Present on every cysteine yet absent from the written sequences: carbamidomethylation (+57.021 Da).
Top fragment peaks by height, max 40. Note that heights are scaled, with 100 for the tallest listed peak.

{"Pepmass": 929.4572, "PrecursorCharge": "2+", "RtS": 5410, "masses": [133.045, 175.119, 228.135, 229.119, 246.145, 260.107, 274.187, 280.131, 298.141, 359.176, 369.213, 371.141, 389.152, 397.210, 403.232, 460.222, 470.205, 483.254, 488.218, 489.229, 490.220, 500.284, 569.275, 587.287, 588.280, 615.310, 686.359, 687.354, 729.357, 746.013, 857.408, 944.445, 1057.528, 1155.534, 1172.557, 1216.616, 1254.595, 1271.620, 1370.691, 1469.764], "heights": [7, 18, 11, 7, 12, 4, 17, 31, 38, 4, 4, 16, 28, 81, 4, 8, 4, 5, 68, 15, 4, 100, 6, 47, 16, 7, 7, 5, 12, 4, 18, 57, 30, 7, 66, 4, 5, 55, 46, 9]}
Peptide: (fo)-VTCVVVDISQNDPEVR
Match probability: 85%
Elemental formula: C77H128N22O29S; Theoretical neutral mass: 1856.8938 Da; Mass error: +3.2 ppm; Matched intensity: 75%; Bond coverage: 14 of 15; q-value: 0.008; Residues the ladder does not order: V1-T2
What each peak is: 500.284 -> y4 | 488.218 -> b4 | 1172.557 -> y10 | 944.445 -> y8 | 1271.620 -> y11 | 587.287 -> b5 | 1370.691 -> y12 | 1057.528 -> y9 | 389.152 -> b3 | 175.119 -> y1 | 857.408 -> y7 | 274.187 -> y2 | 371.141 -> b3-H2O | 729.357 -> y6 | 1469.764 -> y13 | 460.222 -> a4 | 1155.534 -> y10-NH3 | 686.359 -> b6 | 615.310 -> y5 | 133.045 -> C(cam) immonium | 229.119 -> b2 | 569.275 -> b5-H2O | 1254.595 -> y11-NH3 | 483.254 -> y4-NH3 | 470.205 -> b4-H2O | 260.107 -> int(CV) | 359.176 -> int(CVV) | 403.232 -> y3

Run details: organism=Homo sapiens. The study identifies proteins that interact with GPX4. A375 and 293T cells were infected with lentivirus encoding Flag-GPX4 or empty vector, and Flag-tagged complexes were enriched with anti-Flag magnetic beads and analysed by LC-MS/MS, with the empty vector as pull-down control in each cell line. Experimental condition: strain: A375; material: cell lysate; genotype: overexpression of Flag-GPX4; extract: anti-Flag immunoprecipitation. Digestion protease: trypsin. Tandem mass spectra were obtained on LTQ Orbitrap by means of HCD fragmentation.